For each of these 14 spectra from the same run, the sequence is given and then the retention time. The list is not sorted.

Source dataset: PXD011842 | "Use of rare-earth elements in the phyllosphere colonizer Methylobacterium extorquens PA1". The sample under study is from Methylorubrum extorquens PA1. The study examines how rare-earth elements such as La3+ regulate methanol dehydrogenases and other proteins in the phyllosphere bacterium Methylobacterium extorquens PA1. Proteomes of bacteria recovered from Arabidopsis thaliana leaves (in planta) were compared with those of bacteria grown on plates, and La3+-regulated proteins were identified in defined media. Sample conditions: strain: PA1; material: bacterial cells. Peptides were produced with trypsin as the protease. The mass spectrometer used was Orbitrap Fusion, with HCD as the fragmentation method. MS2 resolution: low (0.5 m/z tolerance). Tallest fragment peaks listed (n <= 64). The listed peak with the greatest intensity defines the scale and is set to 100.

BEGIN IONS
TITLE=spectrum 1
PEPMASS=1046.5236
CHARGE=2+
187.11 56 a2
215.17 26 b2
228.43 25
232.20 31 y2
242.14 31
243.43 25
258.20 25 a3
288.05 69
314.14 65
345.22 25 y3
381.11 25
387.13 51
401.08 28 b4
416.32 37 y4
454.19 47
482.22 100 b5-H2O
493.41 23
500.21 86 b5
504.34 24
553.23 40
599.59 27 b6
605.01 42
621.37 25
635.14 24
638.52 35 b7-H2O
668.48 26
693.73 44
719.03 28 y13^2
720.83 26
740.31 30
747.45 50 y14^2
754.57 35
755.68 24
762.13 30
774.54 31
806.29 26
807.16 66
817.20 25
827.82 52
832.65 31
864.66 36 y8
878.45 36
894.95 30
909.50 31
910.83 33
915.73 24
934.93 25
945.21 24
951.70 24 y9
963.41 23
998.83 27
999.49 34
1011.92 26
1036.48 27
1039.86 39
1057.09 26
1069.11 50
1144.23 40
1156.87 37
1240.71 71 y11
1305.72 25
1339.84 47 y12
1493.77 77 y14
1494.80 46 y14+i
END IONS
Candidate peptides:
* LTADVVGPVC(+57.02)ESGDYLALGR	99%
Elution time: 78.8 minutes

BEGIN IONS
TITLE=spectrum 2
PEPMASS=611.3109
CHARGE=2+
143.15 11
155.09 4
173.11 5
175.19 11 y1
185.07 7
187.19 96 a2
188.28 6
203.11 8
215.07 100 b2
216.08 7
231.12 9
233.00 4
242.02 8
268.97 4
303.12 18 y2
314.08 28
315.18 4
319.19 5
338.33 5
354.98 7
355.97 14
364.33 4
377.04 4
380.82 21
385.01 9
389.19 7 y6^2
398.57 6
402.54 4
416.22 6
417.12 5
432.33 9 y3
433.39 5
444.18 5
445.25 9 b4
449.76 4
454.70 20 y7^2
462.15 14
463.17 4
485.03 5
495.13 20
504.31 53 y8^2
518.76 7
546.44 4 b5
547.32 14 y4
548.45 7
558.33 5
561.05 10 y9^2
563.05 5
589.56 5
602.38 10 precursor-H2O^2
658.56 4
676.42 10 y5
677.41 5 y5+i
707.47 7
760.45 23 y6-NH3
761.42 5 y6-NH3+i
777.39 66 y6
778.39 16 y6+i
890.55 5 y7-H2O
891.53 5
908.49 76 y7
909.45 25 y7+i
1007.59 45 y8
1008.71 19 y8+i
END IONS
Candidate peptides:
* TLVMTEDEKR	99%
Elution time: 20.3 minutes

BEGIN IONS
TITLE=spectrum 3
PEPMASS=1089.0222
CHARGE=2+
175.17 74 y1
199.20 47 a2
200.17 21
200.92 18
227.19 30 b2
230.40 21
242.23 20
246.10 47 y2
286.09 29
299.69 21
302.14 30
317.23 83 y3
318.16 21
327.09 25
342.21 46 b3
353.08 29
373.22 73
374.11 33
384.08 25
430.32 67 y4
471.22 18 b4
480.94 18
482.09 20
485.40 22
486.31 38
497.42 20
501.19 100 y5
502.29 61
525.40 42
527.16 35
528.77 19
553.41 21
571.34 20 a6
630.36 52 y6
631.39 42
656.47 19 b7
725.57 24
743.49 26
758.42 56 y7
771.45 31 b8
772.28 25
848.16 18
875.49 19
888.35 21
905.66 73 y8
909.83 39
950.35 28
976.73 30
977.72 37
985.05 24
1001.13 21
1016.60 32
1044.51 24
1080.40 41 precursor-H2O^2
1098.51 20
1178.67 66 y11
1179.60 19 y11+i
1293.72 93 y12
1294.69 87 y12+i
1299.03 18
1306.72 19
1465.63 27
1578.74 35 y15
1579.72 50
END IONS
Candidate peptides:
* LLDEGAGDLDSDAFQEALAAR	99%
Elution time: 85.9 minutes

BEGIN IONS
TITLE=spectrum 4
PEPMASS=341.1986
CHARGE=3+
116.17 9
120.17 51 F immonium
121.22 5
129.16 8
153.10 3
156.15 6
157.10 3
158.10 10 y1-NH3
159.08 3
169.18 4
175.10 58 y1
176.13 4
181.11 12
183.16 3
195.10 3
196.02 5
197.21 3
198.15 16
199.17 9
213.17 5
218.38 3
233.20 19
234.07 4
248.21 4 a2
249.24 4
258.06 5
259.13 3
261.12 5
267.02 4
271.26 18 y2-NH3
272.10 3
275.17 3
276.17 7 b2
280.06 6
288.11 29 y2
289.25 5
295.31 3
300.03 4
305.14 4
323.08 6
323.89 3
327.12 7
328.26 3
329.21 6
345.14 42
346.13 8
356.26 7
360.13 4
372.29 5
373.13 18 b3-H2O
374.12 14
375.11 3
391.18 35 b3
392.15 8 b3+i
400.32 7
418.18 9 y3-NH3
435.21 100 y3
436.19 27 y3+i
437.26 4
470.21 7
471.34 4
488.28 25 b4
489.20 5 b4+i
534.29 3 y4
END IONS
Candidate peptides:
* KFDPVFLR	99%
Elution time: 48.9 minutes

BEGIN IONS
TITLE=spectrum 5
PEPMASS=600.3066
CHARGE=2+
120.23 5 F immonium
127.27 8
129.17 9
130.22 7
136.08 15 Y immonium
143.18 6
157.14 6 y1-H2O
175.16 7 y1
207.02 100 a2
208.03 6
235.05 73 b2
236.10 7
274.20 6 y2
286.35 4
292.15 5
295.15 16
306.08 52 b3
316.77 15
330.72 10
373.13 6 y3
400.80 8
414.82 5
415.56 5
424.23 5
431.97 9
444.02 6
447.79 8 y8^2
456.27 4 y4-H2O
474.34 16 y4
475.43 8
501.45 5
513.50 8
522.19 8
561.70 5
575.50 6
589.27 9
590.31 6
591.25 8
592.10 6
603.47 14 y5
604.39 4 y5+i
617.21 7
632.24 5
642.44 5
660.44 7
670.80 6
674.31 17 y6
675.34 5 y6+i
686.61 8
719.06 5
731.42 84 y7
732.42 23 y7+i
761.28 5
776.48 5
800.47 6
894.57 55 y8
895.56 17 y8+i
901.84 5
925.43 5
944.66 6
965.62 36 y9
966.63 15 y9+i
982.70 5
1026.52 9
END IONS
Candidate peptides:
* SFAYGAETVVR	99%
Elution time: 47.5 minutes

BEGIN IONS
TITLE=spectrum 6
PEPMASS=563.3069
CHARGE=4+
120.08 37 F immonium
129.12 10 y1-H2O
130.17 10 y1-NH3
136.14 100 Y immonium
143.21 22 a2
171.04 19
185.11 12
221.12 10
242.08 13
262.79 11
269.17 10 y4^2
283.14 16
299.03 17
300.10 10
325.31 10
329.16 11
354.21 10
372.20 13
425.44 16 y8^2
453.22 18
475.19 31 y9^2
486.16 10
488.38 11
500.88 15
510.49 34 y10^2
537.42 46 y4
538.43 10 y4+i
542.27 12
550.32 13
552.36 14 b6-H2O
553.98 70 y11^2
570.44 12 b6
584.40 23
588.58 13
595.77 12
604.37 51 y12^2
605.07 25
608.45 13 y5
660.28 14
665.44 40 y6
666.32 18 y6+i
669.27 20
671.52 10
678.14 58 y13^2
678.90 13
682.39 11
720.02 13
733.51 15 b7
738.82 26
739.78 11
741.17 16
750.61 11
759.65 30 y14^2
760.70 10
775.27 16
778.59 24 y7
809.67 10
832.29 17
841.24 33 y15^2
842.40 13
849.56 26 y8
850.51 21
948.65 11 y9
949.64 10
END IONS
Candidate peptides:
* VAAQTVYYFTSAVALGAPHRK	99%
Elution time: 64.6 minutes

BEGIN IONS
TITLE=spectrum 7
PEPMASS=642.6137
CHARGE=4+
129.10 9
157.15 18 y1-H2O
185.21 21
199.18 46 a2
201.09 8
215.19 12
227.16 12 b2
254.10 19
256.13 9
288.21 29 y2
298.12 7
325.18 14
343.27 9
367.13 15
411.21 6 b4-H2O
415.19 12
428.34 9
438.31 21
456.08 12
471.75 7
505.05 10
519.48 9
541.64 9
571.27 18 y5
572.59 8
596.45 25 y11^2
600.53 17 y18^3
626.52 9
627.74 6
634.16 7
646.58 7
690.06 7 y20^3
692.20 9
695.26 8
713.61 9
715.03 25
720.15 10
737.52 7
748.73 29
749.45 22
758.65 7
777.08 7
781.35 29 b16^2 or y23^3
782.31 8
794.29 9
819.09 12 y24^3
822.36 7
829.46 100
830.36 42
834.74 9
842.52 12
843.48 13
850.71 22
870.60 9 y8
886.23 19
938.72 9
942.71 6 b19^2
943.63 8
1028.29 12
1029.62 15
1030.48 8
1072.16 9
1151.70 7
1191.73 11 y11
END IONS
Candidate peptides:
* LLSDALRPAGGIVLPSHDALPADIR	99%
Elution time: 74.2 minutes

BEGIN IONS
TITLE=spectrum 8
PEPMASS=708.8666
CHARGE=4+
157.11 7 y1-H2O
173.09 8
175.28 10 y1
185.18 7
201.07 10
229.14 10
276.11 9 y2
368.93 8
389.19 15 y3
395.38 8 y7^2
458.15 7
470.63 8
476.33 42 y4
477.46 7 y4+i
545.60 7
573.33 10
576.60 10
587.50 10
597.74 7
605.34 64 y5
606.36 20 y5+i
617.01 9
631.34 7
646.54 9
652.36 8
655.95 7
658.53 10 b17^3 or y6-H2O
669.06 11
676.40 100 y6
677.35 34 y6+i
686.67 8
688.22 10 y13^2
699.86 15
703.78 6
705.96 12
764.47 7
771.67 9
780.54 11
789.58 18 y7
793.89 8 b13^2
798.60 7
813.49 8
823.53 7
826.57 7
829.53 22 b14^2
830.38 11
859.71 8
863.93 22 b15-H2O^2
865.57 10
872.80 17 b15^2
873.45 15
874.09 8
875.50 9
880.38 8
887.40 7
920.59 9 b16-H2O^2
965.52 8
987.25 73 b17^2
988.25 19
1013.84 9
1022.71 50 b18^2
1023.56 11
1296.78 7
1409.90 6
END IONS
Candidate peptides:
* FTLSWLKDHLDTEASLDAIAESLTR	99%
Elution time: 103.2 minutes

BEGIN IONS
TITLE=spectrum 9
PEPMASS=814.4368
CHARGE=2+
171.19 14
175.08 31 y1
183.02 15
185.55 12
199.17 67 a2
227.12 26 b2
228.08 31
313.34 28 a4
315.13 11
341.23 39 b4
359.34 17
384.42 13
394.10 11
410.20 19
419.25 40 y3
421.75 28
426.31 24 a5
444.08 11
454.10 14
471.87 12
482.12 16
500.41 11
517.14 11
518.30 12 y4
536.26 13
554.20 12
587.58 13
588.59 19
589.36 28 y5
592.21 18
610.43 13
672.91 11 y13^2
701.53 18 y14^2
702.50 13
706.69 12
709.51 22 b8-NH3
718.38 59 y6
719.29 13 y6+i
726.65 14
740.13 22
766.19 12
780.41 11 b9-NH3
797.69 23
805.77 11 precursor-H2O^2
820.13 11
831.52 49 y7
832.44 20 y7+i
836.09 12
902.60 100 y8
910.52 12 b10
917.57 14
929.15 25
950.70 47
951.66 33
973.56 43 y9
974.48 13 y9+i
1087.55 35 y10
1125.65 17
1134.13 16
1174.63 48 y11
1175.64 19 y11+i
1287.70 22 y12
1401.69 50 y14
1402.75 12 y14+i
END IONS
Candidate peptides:
* IIGGLSNAALEAVEDR	99%
Elution time: 72.9 minutes

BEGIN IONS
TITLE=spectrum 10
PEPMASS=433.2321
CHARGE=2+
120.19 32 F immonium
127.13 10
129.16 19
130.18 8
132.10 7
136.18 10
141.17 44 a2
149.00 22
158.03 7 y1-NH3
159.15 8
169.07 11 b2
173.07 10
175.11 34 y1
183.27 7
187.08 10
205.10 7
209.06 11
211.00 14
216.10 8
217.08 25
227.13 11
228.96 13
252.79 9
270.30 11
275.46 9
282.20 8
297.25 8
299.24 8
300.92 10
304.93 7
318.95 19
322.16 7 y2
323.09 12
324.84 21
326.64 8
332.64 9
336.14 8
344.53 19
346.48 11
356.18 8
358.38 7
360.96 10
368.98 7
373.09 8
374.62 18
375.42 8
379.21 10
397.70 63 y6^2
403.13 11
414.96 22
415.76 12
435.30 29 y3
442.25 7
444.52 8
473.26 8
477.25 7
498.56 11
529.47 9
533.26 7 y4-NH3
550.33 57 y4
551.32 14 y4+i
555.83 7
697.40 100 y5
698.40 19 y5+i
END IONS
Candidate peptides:
* APFDLFR	99%
Elution time: 69.6 minutes

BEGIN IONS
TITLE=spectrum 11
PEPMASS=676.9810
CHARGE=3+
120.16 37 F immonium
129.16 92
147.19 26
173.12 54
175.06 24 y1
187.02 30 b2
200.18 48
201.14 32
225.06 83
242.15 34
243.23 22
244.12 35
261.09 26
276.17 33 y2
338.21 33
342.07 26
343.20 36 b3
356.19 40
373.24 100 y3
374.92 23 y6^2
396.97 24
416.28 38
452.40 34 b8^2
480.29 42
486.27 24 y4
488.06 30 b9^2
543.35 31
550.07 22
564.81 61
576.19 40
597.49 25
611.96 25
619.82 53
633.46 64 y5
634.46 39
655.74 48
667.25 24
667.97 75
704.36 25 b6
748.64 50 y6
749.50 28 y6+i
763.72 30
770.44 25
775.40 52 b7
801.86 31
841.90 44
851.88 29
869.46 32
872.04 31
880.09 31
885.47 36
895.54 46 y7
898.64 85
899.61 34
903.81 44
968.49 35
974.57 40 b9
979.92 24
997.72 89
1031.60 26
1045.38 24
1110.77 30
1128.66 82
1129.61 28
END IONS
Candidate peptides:
* EGRTEMAQAC(+57.02)FDFLPTR	99%
Elution time: 65.6 minutes

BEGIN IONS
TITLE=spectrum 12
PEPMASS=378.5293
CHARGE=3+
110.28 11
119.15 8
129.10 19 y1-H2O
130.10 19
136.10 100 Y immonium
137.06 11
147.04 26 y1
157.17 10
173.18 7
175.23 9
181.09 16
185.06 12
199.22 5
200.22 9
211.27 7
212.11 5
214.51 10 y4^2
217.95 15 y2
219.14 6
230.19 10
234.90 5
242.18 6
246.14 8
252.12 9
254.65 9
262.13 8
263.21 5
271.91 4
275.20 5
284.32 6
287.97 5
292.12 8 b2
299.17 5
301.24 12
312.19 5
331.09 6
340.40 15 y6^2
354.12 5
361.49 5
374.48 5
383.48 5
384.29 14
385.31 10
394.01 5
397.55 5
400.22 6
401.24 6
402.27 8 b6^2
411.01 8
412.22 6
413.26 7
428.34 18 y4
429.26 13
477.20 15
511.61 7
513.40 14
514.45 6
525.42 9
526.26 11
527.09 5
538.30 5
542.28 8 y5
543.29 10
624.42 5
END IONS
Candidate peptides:
* YQYHNPLAK	99%
Elution time: 28.8 minutes

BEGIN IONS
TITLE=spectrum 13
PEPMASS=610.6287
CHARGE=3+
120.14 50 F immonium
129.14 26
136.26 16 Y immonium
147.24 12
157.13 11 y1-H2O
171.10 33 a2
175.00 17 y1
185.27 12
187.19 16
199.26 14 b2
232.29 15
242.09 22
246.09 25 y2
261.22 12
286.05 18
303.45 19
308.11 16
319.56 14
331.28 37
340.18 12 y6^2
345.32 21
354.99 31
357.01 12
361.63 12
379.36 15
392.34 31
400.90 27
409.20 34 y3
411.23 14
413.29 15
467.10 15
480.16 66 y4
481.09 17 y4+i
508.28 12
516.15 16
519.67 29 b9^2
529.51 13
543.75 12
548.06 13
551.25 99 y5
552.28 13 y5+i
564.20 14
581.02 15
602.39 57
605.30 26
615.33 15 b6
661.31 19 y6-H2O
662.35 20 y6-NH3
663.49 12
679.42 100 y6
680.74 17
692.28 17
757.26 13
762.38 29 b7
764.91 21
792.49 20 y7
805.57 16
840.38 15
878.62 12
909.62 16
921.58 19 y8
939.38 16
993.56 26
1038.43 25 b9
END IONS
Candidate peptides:
* VVDEGDFFEIQAAYAR	99%
Elution time: 81.3 minutes

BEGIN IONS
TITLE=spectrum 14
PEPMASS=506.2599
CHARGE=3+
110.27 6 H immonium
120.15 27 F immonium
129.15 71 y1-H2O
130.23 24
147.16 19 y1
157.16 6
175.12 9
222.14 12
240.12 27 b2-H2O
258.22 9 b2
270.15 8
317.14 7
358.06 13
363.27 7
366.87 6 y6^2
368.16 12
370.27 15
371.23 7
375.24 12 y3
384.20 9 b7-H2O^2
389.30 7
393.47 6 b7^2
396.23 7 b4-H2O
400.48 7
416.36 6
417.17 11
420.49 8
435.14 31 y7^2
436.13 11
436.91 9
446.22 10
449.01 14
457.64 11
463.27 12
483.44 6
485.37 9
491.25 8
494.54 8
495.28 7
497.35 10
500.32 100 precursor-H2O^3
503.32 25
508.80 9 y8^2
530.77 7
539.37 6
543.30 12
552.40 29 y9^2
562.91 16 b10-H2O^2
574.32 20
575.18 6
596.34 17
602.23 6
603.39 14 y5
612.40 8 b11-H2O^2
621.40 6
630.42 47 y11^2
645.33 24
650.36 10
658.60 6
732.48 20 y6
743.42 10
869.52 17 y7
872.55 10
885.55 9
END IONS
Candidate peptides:
* EKGVSFHEIDVEK	98%
Elution time: 32.9 minutes